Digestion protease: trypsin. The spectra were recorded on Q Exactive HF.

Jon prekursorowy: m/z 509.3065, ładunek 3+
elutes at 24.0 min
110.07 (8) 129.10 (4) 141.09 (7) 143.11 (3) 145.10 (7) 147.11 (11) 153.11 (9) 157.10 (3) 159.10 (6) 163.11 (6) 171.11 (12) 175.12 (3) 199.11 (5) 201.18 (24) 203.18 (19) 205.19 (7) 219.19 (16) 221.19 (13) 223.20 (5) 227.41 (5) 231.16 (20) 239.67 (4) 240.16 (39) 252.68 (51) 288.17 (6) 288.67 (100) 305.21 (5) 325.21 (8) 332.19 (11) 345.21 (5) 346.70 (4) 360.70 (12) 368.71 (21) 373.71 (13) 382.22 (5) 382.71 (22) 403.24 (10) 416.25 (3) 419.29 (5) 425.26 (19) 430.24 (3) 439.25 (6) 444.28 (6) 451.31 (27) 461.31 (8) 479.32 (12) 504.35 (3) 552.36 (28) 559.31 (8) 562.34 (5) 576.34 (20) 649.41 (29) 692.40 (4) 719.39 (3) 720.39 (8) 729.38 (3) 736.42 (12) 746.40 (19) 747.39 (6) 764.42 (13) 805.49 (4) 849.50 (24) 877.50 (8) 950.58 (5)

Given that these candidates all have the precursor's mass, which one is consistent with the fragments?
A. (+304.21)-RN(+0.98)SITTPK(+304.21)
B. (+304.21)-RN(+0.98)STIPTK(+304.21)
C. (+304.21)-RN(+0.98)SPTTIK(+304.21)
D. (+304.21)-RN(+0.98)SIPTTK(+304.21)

The answer is (+304.21)-RN(+0.98)STIPTK(+304.21), option B.

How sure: 99%
Assignments:
int PT-CO: 171.11
int PT: 199.11
b1++: 231.16
b2++: 288.67
intact tag: 305.21
y3++: 325.21
b3++: 332.19
b4-H2O++: 373.71
b4++: 382.71
b5++: 439.25
y1: 451.31
b1: 461.31
y2: 552.36
b2-NH3: 559.31
b2: 576.34
y3: 649.41
a4: 736.42
b4-H2O: 746.40
b4-NH3: 747.39
b4: 764.42
a5: 849.50
b5: 877.50
y6: 950.58